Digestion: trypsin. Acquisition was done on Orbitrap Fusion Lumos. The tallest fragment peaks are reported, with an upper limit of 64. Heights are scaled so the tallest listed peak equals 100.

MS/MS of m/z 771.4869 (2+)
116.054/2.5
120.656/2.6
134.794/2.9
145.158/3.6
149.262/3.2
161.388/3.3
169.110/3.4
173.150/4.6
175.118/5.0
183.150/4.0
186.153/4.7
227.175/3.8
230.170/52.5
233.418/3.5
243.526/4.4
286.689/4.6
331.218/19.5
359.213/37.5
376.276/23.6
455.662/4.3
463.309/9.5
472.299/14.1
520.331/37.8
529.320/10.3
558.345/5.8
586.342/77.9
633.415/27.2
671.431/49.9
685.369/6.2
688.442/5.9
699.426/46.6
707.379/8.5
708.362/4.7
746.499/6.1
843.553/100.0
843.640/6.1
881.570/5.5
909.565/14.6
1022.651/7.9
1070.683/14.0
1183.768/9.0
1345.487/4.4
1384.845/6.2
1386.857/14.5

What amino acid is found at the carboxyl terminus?
K, that is, lysine.

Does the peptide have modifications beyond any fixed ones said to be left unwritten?
Yes - a TMT 6/10/11-plex tag on the N-terminus and a TMT 6/10/11-plex tag on K11.

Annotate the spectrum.
int(II) at 227.18 | intact tag at 230.17 | a1 at 331.22 | b1 at 359.21 | y1 at 376.28 | y2 at 463.31 | b2 at 472.30 | y3 at 520.33 | b3 at 529.32 | a4 at 558.35 | b4 at 586.34 | y4 at 633.42 | a5 at 671.43 | b5 at 699.43 | y5 at 746.50 | y6 at 843.55 | a7 at 881.57 | b7 at 909.57 | b8 at 1022.65 | y9 at 1070.68 | y10 at 1183.77

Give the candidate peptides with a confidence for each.
  [TMT6plex]-ELGGIPIIGSK[TMT6plex] [0.99]

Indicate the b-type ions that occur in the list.
b1, b2, b3, b4, b5, b7 and b8.

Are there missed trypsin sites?
The peptide contains none.